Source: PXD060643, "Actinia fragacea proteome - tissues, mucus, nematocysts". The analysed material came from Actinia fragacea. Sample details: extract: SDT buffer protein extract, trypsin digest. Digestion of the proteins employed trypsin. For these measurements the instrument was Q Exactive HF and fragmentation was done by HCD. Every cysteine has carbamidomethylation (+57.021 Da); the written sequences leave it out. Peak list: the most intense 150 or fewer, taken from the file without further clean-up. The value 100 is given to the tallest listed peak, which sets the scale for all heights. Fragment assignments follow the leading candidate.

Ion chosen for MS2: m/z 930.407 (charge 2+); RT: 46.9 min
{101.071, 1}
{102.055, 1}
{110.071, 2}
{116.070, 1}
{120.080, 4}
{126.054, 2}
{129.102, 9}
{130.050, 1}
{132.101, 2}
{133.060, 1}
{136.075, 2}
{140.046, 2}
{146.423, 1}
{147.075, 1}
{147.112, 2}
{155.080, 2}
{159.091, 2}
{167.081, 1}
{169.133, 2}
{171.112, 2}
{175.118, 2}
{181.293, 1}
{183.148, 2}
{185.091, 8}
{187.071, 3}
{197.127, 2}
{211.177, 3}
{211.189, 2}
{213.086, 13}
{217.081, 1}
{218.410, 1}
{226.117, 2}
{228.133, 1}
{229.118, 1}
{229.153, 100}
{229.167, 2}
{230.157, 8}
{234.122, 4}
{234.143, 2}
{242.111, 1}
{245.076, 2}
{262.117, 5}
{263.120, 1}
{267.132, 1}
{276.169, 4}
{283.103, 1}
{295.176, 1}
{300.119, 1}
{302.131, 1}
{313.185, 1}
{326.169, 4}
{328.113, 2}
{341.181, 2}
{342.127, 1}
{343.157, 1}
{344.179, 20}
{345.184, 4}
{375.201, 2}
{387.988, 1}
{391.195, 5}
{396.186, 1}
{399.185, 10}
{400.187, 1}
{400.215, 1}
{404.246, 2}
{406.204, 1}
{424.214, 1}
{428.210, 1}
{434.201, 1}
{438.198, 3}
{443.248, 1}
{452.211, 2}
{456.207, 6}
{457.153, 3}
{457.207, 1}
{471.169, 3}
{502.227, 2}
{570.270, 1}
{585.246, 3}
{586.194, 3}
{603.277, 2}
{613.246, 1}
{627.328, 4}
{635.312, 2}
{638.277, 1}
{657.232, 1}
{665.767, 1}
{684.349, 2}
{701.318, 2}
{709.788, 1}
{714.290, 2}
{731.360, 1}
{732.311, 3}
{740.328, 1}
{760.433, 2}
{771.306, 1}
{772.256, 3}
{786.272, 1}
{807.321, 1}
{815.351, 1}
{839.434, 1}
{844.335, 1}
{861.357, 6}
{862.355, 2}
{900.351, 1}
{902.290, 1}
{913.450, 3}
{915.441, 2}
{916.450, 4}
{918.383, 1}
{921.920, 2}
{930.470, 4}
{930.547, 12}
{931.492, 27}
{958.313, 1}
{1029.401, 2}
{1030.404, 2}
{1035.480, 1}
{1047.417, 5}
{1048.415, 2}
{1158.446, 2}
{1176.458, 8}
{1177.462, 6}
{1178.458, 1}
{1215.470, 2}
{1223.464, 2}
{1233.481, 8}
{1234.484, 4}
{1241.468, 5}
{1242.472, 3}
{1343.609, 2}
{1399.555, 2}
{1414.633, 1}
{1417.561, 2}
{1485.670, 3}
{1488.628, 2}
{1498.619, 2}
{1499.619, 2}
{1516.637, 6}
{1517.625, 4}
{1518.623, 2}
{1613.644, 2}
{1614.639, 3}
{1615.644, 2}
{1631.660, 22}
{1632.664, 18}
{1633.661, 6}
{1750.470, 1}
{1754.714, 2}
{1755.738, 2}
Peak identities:
132.101 y1
229.153 y2
344.179 y3
443.248 y4
627.328 y6
684.349 y7
276.169 b2
391.195 b3
603.277 b5
732.311 b6
861.357 b7
918.383 b8
1047.417 b9
1176.458 b10
1233.481 b11
665.767 b12(2+)
1417.561 b13
1516.637 b14
1631.660 b15
326.169 y3-H2O
844.335 b7-NH3
1029.401 b9-H2O
1158.446 b10-H2O
1215.470 b11-H2O
1399.555 b13-H2O
1498.619 b14-H2O
1499.619 b14-NH3
1613.644 b15-H2O
1614.639 b15-NH3
807.321 b15-H2O(2+)
155.080 int. GP
167.081 int. PS-H2O
185.091 int. PS
187.071 int. EG
213.086 int. DP
217.081 int. DE-CO
242.111 int. GPS
245.076 int. DE
302.131 int. SVD
328.113 int. DPD
341.181 int. KDP
342.127 int. PDE
399.185 int. PSVD
456.207 int. KDPD
457.153 int. DPDE
471.169 int. PDEE
657.232 int. PDEEGE
102.055 imm E
120.080 imm F
230.157 y2+i
345.184 y3+i
400.187 int. PSVD+i
457.207 int. KDPD+i
862.355 b7+i
1030.404 b9-H2O+i
1048.415 b9+i
1177.462 b10+i
1178.458 b10+2i
1234.484 b11+i
1615.644 b15-NH3+i
1632.664 b15+i
1633.661 b15+2i
Suggested sequence: FKDPDEEGEEGPSVDPL
Estimated probability: 99%
Could also be: nothing close
Explained intensity: 63%
Cleavage: one end was not made by the enzyme
Stretches of unproven order: F1-K2, P4-D5